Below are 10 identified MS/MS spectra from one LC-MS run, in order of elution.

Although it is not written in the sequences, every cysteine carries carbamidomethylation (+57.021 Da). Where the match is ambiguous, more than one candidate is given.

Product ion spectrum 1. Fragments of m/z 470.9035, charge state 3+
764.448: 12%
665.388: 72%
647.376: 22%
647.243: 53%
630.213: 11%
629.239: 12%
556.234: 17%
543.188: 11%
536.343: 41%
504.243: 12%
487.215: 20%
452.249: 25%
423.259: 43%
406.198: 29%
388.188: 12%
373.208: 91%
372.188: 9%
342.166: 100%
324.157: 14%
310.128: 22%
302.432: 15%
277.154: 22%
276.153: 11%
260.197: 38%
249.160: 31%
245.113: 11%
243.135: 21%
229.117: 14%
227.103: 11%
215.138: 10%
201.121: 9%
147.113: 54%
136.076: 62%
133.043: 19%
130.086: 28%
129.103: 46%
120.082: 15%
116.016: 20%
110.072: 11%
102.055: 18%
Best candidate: NKEDCVEIYIK
P(correct): 99%
Formula: C61H99N15O21S; Order not fixed by the main ion series: N1-E3
Assignments:
y5 665.388
imm. Y 136.076
y1 147.113
b5 647.243
y1-H2O 129.103
y3 423.259
y4 536.343
y2 260.197
int IY-CO 249.160
int EIY 406.198
y1-NH3 130.086
y5-H2O 647.376
int IY 277.154
int EI 243.135
b4 487.215
imm. C(cam) 133.043
imm. E 102.055
int VE 229.117
int EIY-H2O 388.188
b5-H2O 629.239
y6 764.448
b5-NH3 630.213
int EI-CO 215.138
int VE-CO 201.121
b3 372.188

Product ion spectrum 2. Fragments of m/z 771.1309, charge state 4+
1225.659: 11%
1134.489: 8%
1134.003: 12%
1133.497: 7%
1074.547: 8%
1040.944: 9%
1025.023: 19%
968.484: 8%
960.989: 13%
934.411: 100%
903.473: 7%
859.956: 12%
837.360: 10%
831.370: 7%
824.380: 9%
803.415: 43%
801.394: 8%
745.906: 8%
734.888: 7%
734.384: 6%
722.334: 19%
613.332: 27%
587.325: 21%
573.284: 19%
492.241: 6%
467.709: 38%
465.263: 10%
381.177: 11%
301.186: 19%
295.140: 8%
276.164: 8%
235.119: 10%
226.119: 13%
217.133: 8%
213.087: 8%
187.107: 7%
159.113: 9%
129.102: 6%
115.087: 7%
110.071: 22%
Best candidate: LGREGVQKEDIPPADLSDQVPDTESETR
P(correct): 90%
Formula: C128H209N37O51; Order not fixed by the main ion series: L1-I11, P12-A14, T23-E24, S25-E26, T27-R28
Assignments:
y8 934.411
b15++ 803.415
y8++ 467.709
b11++ 613.332
b19++ 1025.023
y6 722.334
b18++ 960.989
b16++ 859.956
int PPAD 381.177
b11 1225.659
y7 837.360
b14++ 745.906
y2 276.164
int PD 213.087
b20++ 1074.547
b17++ 903.473
y4 492.241

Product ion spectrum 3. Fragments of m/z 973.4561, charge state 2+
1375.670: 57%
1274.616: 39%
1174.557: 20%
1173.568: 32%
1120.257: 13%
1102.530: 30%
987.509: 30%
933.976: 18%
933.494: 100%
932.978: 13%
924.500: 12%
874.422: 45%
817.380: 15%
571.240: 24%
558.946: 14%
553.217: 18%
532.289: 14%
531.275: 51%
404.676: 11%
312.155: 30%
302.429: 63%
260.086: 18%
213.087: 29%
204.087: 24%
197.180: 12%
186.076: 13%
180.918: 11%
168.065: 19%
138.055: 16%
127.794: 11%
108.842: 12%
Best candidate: DGSPDVTTADIGANTPDATK
P(correct): 90%
Formula: C79H128N22O35; Order not fixed by the main ion series: D1-S3, P4-V6, G12-T15, P16-K20
Assignments:
y14 1375.670
y5 531.275
y9 874.422
y13 1274.616
y12 1173.568
y11 1102.530
int PDV 312.155
y10 987.509
int PD 213.087
b6 571.240
b3 260.086
b6-H2O 553.217

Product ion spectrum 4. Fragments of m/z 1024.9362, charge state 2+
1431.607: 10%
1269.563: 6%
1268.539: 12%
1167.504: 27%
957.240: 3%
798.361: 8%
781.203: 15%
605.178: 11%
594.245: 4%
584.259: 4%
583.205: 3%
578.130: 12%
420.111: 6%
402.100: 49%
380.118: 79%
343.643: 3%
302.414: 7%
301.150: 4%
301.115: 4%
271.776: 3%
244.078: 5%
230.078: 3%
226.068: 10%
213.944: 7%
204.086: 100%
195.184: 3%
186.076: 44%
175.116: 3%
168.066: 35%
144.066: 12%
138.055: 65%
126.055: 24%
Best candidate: GGDVASMYTPNAQYCQMR
P(correct): 90%
Formula: C84H129N25O29S3; Order not fixed by the main ion series: G1-D3, V4-M7, P10-Y14, C15-M17
Assignments:
y9 1167.504
y10 1268.539
y11 1431.607
y9++ 584.259
y4 594.245
y1 175.116
b3 230.078

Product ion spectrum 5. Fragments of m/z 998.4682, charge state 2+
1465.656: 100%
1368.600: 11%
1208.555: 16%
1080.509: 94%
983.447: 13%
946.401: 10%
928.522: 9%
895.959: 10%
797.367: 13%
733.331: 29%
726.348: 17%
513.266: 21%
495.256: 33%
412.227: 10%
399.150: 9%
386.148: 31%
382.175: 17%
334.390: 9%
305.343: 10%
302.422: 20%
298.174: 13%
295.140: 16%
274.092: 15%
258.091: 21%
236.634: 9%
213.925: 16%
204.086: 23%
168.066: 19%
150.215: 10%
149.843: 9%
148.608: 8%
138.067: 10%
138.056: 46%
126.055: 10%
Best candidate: TTLSGAPCQPWASEATYR
P(correct): 90%
Formula: C86H130N24O29S; Order not fixed by the main ion series: T1-A6, S13-R18
Assignments:
y12 1465.656
y9 1080.509
int PCQ 386.148
y12++ 733.331
b6-H2O 513.266
int PC 258.091
y6 726.348
y10 1208.555
y7 797.367
b3-H2O 298.174
y8 983.447
y11 1368.600

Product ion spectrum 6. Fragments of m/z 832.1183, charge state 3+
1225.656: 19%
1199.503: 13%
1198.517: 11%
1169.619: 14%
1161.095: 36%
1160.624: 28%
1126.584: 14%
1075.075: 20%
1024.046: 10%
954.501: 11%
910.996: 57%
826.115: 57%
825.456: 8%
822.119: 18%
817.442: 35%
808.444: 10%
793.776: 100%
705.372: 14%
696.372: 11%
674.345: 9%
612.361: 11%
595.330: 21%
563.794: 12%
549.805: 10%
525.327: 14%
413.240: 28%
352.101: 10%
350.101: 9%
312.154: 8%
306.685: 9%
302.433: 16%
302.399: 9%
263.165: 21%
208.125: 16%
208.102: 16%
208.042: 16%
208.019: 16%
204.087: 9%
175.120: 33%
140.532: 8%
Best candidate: DTLTSRPAQGVVTTLENVSPPRR
P(correct): 90%
Formula: C105H180N34O36; Order not fixed by the main ion series: T2-R6, P7-V11, T13-L15, N17-V18, P20-R22
Assignments:
y22+++ 793.776
precursor-H2O+++ 826.115
y17++ 910.996
y1 175.120
b22++ 1160.624
y7++ 413.240
y4++ 263.165
y5-NH3 595.330
b12 1225.656
b11 1126.584
y4 525.327
b14-H2O++ 705.372
b11++ 563.794
y5 612.361
y8 954.501
y19-NH3++ 1024.046
y7-NH3 808.444
b6 674.345
y5++ 306.685
b3-H2O 312.154
y7 825.456

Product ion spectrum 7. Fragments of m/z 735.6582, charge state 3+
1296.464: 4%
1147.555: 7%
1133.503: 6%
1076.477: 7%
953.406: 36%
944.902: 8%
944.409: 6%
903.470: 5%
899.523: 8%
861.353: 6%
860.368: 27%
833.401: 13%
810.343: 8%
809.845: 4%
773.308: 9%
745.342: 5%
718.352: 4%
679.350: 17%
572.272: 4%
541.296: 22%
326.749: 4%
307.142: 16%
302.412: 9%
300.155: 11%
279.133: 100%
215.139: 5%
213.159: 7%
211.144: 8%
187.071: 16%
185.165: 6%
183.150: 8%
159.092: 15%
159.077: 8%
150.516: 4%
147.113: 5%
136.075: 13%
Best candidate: DAIWTERPFNSDSYSECK
P(correct): 90%
Formula: C95H137N25O34S; Order not fixed by the main ion series: D1-A2, E6-D12, S13-E16
Assignments:
y15++ 953.406
y14++ 860.368
b2 187.071
y2 307.142
imm. W 159.092
imm. Y 136.075
b3 300.155
y6 773.308
y15-NH3++ 944.902
y13++ 13C 810.343
a2 159.077
y15-H2O++ 944.409
y1 147.113
y13++ 809.845

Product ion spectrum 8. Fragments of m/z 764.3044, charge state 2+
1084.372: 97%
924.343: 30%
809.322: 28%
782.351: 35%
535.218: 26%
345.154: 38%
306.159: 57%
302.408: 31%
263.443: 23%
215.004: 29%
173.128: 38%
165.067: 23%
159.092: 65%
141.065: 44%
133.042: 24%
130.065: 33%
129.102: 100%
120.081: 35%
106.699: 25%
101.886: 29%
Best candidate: WGTVCDDSWDMR
P(correct): 90%
Formula: C64H90N18O22S2; Order not fixed by the main ion series: W1-T3, D7-D10, M11-R12
Assignments:
y8 1084.372
imm. W 159.092
y2 306.159
b3 345.154
y7 924.343
y6 809.322
imm. C(cam) 133.042

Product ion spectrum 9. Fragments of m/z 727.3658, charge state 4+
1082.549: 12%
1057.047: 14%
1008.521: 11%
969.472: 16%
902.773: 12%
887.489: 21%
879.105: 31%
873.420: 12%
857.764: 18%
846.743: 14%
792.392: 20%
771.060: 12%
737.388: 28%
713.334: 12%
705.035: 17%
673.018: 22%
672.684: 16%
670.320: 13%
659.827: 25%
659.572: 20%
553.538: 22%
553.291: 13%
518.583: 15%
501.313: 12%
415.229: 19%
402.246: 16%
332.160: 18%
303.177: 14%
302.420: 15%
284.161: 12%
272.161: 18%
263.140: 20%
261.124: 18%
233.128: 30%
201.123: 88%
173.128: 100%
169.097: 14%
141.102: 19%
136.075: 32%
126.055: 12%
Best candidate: SLAPYAQDTQEKLNHQLEGLTFQM(ox)K
P(correct): 90%
Formula: C127H200N34O42S; Order not fixed by the main ion series: S1-L2, A6-Q16, E18-L20, T21-K25
Assignments:
a2 173.128
b2 201.123
imm. Y 136.075
y22+++ 879.105
int PY-CO 233.128
y22++++ 13C 659.827
y22++++ 659.572
y20+++ 792.392
int AP-CO 141.102
int PY 261.124
b3 272.161
int APY 332.160
y8 969.472
int AP 169.097
y21+++ 846.743
y5 670.320
y9 1082.549
y23+++ 902.773

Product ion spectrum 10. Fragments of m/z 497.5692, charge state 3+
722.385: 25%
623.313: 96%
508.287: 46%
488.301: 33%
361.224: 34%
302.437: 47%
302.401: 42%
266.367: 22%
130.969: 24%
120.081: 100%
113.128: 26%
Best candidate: GGEGTGYFVDFSVR
P(correct): 90%
Formula: C67H95N17O22; Order not fixed by the main ion series: G1-F8, S12-R14
Assignments:
imm. F 120.081
y5 623.313
y4 508.287
y3 361.224
y6 722.385

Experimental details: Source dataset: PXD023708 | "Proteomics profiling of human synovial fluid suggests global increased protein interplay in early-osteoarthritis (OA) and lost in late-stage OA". The sample is from Homo sapiens. The study profiles the synovial fluid proteome of patients with late-stage knee osteoarthritis (arthroplasty), early knee osteoarthritis (arthroscopy for degenerative meniscal tear) and deceased controls without knee osteoarthritis. It examines differential expression and protein co-expression across the groups. Samples were measured mainly by data-independent acquisition, with some data-dependent runs. Hyaluronidase treatment, MARS Hu7 depletion, reduction/alkylation, ethanol precipitation, trypsin digestion, 30 kDa filter and C18 cleanup, iRT spike-in; EASY-nLC 1000 nano C18 125 min gradient on Q Exactive HF-X, DIA and DDA. Digestion: trypsin. Spectra from Q Exactive HF-X, fragmentation method HCD.